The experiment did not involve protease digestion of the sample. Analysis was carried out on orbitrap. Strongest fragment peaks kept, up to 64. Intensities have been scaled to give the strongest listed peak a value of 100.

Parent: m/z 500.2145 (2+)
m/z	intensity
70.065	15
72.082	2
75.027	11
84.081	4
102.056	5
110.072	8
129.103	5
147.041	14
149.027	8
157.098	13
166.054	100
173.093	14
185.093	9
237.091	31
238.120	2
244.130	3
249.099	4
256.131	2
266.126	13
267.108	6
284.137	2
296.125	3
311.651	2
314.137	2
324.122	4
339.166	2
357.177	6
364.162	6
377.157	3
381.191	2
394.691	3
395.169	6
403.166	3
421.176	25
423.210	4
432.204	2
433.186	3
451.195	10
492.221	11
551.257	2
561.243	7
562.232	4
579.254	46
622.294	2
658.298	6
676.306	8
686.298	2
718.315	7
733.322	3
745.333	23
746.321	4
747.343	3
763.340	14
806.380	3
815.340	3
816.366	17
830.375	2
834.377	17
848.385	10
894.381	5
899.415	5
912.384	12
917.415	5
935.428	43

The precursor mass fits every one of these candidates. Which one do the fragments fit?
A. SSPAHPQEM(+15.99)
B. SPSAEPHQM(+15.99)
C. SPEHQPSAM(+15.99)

The answer is C. Matched b and y ion counts: 3 for A, 5 for B and 14 for C.

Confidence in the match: high, 99%
Peak annotations:
166.054	y1
237.091	y2
324.122	y3
421.176	y4
686.298	y6
815.340	y7
912.384	y8
185.093	b2
314.137	b3
451.195	b4
579.254	b5
676.306	b6
763.340	b7
834.377	b8
173.093	y2-CH4SO
357.177	y4-CH4SO
403.166	y4-H2O
622.294	y6-CH4SO
894.381	y8-H2O
296.125	b3-H2O
433.186	b4-H2O
561.243	b5-H2O
562.232	b5-NH3
658.298	b6-H2O
745.333	b7-H2O
816.366	b8-H2O
157.098	a2
551.257	a5
806.380	a8
238.120	internal PSA-H2O
249.099	internal EH-H2O
256.131	internal PSA
266.126	internal HQ
267.108	internal EH
364.162	internal PEH
377.157	internal EHQ-H2O
395.169	internal EHQ
492.221	internal PEHQ
70.065	imm P
102.056	imm E
110.072	imm H